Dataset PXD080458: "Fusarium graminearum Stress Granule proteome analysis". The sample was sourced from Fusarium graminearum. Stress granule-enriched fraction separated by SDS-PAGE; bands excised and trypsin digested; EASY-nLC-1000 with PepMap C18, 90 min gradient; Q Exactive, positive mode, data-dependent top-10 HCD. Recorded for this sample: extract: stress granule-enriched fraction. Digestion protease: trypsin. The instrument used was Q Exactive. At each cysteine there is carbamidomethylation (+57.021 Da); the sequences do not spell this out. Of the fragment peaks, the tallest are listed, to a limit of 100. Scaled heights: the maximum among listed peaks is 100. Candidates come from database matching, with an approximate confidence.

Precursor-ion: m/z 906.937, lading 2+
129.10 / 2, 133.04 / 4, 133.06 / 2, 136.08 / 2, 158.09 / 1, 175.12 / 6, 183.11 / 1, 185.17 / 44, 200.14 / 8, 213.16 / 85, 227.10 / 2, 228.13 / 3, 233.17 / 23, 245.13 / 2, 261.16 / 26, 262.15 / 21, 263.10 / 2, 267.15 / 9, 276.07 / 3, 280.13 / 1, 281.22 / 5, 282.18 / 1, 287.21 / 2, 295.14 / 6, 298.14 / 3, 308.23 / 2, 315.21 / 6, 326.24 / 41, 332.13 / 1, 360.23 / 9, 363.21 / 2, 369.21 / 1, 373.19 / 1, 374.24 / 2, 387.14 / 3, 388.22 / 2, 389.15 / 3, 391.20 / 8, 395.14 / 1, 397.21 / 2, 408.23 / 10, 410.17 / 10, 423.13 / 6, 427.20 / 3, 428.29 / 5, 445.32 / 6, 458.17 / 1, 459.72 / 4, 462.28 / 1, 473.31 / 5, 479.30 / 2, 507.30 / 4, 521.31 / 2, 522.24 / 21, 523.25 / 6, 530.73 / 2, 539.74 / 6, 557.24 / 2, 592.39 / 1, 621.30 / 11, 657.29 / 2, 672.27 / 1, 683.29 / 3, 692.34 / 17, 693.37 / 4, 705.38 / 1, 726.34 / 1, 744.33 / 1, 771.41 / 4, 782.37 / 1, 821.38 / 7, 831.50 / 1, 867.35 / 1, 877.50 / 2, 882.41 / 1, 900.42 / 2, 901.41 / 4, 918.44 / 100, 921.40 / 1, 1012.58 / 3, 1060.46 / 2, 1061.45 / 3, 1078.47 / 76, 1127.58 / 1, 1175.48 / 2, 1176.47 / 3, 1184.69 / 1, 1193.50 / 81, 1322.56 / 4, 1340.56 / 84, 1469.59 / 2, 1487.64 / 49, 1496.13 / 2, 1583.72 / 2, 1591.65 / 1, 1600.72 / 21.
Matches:
* LVLFFDCPEAVMESR	99%
Modified residues: only the fixed ones | Chemical formula: C81H125N19O24S2 | Explained intensity: 89% | Cleavages seen: 13 of 14 | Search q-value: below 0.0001 | Protein match: Uridylate kinase (FUG_LOCUS425948, A0A679NCY0) | Neutral mass: 1811.859 Da | Order not fixed by the main ion series: L1-V2
Ions assigned: 133.04 immonium C(cam) | 158.09 y1-NH3 | 175.12 y1 | 185.17 a2 | 213.16 b2 | 227.10 internal PE | 233.17 internal LF-CO | 245.13 y2-NH3 | 261.16 internal LF | 262.15 y2 | 263.10 internal FD | 267.15 internal FF-CO | 276.07 internal DC | 280.13 internal PEA-H2O | 295.14 internal FF | 298.14 internal PEA | 308.23 b3-H2O | 326.24 b3 | 360.23 internal VLF | 373.19 y3-H2O | 387.14 internal CPE | 391.20 y3 | 397.21 internal PEAV | 408.23 internal LFF | 410.17 internal FFD | 423.13 internal FDC | 445.32 a4 | 458.17 internal CPEA | 459.72 y8++ | 473.31 b4 | 507.30 internal VLFF | 522.24 y4 | 530.73 y9-H2O++ | 539.74 y9++ | 621.30 y5 | 692.34 y6 | 821.38 y7 | 900.42 y8-H2O | 901.41 y8-NH3 | 918.44 y8 | 1060.46 y9-H2O | 1061.45 y9-NH3 | 1078.47 y9 | 1175.48 y10-H2O | 1176.47 y10-NH3 | 1193.50 y10 | 1322.56 y11-H2O | 1340.56 y11 | 1487.64 y12 | 1600.72 y13